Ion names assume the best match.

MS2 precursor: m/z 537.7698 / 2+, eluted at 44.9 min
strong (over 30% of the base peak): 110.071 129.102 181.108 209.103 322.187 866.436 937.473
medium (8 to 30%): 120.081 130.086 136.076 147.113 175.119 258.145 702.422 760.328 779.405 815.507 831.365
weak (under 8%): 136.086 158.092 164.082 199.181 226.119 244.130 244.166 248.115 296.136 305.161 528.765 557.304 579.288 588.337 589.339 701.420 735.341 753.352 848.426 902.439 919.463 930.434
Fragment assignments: 110.071 -> imm(H), 120.081 -> imm(F), 158.092 -> y1-NH3, 175.119 -> y1, 181.108 -> a2, 209.103 -> b2, 296.136 -> b3, 305.161 -> y2-NH3, 322.187 -> y2, 528.765 -> precursor-H2O++, 579.288 -> y5, 735.341 -> b8-H2O, 753.352 -> b8, 779.405 -> y7, 848.426 -> y8-H2O, 866.436 -> y8, 919.463 -> y9-H2O, 937.473 -> y9
Proposed peptide: HASSLAADFR
Chance of being right: 99%
Mods: none
Chemical formula: C46H71N15O15
Calculated monoisotopic mass: 1073.5254 Da
Explained intensity: 70%
Bonds covered: 6 of 9
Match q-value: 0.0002
Precursor neutral mass: 1073.525 Da

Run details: Protease for the digest: trypsin. Setup: Orbitrap Exploris 480, HCD.